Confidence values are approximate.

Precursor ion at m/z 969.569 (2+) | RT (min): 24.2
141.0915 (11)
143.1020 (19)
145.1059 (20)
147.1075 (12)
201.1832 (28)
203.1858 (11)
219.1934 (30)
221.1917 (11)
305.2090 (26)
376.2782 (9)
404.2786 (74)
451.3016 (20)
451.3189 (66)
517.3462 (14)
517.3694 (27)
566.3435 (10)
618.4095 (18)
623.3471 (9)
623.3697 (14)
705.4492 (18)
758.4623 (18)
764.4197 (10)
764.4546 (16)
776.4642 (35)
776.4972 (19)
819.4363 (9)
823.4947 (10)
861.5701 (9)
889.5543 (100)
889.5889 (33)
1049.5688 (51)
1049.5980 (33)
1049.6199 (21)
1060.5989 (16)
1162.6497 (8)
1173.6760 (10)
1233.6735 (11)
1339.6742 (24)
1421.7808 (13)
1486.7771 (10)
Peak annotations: 451.3189 = y1 +K(+304.21) | 566.3435 = y2 +D | 623.3697 = y3 +G | 823.4947 = y5 +TV | 1049.5688 = y7 +PE | 1162.6497 = y8 +I | 1421.7808 = y11 +TSA | 404.2786 = b1 +(+304.21)-V | 517.3694 = b2 +I | 618.4095 = b3 +T | 705.4492 = b4 +S | 776.4972 = b5 +A | 889.5543 = b6 +I | 758.4623 = b5-H2O | 861.5701 = a6
Candidate sequences:
- (+304.21)-VITSAIPETVGDK(+304.21), probability 99%
Modifications: an iTRAQ 8-plex tag on the N-terminus and an iTRAQ 8-plex tag on K13; Formula: C72[13C]14H148N20[15N]2O27; Matched intensity: 50%; Cleavages seen: 10 of 12; Precursor neutral mass: 1937.123 Da; Residues whose order the peaks leave open: P7-E8, T9-V10

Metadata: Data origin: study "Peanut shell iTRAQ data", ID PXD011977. Sample origin: Arachis hypogaea. Sample details: run type: fraction series; material: shell; extract: high-pH reversed-phase peptide fraction; itraq channels: mixed treatment conditions. Proteins were cut into peptides with trypsin. Which instrument? TripleTOF 5600.